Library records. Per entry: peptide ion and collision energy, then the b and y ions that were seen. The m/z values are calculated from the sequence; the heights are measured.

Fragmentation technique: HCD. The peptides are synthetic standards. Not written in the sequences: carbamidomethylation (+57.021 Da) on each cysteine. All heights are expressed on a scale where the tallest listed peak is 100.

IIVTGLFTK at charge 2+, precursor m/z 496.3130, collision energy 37
147.113 21 y1
227.175 81 b2
248.160 58 y2
326.244 2 b3
395.229 77 y3
508.313 12 y4
565.334 38 y5
666.382 68 y6
765.451 100 y7
878.535 15 y8

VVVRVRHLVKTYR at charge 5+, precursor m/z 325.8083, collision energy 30
175.119 52 y1
199.144 3 b2
220.119 5 y3(2+)
284.166 4 y4(2+)
338.182 67 y2
355.245 5 b6(2+)
439.230 100 y3
476.297 8 y11(3+)
480.317 23 b8(2+)
567.325 39 y4
666.393 6 y5

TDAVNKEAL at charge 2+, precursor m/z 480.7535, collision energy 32
132.102 25 y1
203.139 13 y2
217.082 100 b2
288.119 47 b3
387.187 3 b4
460.277 17 y4
501.230 4 b5
574.320 41 y5
673.388 21 y6
744.425 30 y7
758.368 11 b7
829.405 8 b8
859.452 8 y8

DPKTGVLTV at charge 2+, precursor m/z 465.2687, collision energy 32
118.086 47 y1
213.087 6 b2
219.134 100 y2
299.663 1 b6(2+)
332.218 2 y3
341.182 15 b3
356.205 1 b7(2+)
406.729 2 b8(2+)
442.230 8 b4
499.251 8 b5
598.320 71 b6
711.404 67 b7
717.451 3 y7
812.451 12 b8

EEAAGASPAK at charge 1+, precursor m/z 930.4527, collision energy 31
147.113 9 y1
218.150 7 y2
315.203 100 y3
330.130 9 b3
402.235 60 y4
458.188 8 b5
473.272 8 y5
529.225 8 b6
530.293 26 y6
601.330 16 y7
616.257 10 b7
672.367 18 y8

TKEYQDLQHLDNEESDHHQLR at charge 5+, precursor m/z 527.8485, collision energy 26
175.119 9 y1
230.150 16 b2
277.164 8 y4(2+)
288.203 4 y2
298.151 4 y7(3+)
325.661 13 b5(2+)
345.693 51 y5(2+)
359.193 16 b3
383.174 12 b6(2+)
384.179 3 y9(3+)
403.207 5 y6(2+)
416.262 17 y3
446.723 84 y7(2+)
511.244 66 y8(2+)
522.256 24 b4
538.918 4 b13(3+)
543.917 18 y13(3+)
553.320 22 y4
572.275 7 b9(2+)
575.765 13 y9(2+)
581.932 8 b14(3+)
586.603 12 y14(3+)
624.298 32 y15(3+)
628.817 5 b10(2+)
632.787 12 y10(2+)
662.640 100 y16(3+)
686.331 21 b11(2+)
690.300 13 y11(2+)
705.326 5 y17(3+)
743.352 33 b12(2+)
746.842 19 y12(2+)
765.341 18 b6
807.873 26 b13(2+)
815.372 17 y13(2+)

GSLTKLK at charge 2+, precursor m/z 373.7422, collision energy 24
145.061 26 b2
147.113 28 y1
245.173 1 y4(2+)
258.145 6 b3
260.197 15 y2
300.689 2 b6(2+)
301.715 47 y5(2+)
345.231 31 y6(2+)
359.193 6 b4
388.292 18 y3
487.287 2 b5
489.340 100 y4
600.372 8 b6
602.424 65 y5

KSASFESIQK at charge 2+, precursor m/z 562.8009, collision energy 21
147.113 27 y1
216.134 13 b2
275.171 16 y2
287.171 4 b3
374.203 2 b4
388.255 2 y3
475.287 18 y4
489.748 4 b9(2+)
521.272 4 b5
604.330 9 y5
650.314 13 b6
737.346 7 b7
751.398 9 y6
838.430 11 y7
850.430 18 b8
909.468 24 y8
978.489 24 b9
996.500 100 y9

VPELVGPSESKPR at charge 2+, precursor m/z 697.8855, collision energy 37
175.119 9 y1
197.128 12 b2
272.172 9 y2
326.171 24 b3
400.267 2 y3
400.717 4 y7(2+)
429.227 5 y8(2+)
439.255 21 b4
478.762 4 y9(2+)
487.299 33 y4
535.304 3 y10(2+)
538.324 3 b5
599.825 2 y11(2+)
648.351 11 y12(2+)
800.426 32 y7
857.448 100 y8
956.516 44 y9
1069.600 18 y10
1198.643 16 y11
1295.695 4 y12

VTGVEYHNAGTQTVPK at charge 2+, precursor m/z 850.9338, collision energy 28
147.113 7 y1
244.166 100 y2
258.145 5 b3
343.234 6 y3
357.213 5 b4
608.309 6 y11(2+)
629.297 5 b12(2+)
649.319 5 b6
679.820 9 b13(2+)
730.409 6 y7
750.876 6 y14(2+)
786.378 8 b7
900.421 7 b8
915.489 8 y9
1052.548 14 y10
1215.612 8 y11
1358.634 10 b13
1457.702 25 b14

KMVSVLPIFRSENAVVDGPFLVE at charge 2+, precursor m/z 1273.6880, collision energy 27
260.143 2 b2
359.211 5 b3
360.213 2 y3
446.243 3 b4
545.312 17 b5
604.334 11 y5
658.396 48 b6
661.356 48 y6
755.448 2 b7
776.383 15 y7
786.932 2 b14(2+)
836.466 6 b15(2+)
868.532 4 b8
875.451 16 y8
886.000 10 b16(2+)
943.514 31 b17(2+)
944.994 1 y17(2+)
972.025 10 b18(2+)
974.519 2 y9
1015.601 3 b9
1020.551 7 b19(2+)
1094.085 43 b20(2+)
1094.586 16 y20(2+)
1144.120 2 y21(2+)
1150.627 100 b21(2+)
1159.599 2 y11
1171.702 3 b10
1200.161 97 b22(2+)
1387.777 2 b12

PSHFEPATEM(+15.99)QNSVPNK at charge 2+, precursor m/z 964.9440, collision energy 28
261.156 2 y2
322.151 12 b3
358.208 100 y3
457.277 5 y4
469.219 15 b4
544.309 3 y5
598.262 55 b5
658.352 2 y6
666.317 2 y12(2+)
693.293 1 b12(2+)
736.809 2 b13(2+)
766.352 2 b7
867.400 2 b8
872.902 26 y15(2+)
891.891 1 b16(2+)
916.418 5 y16(2+)
933.446 56 y8
996.442 5 b9
1062.488 2 y9
1143.478 1 b10
1163.536 4 y10
1331.626 39 y12
1460.669 8 y13
1472.611 2 b13
1571.679 20 b14
1607.737 4 y14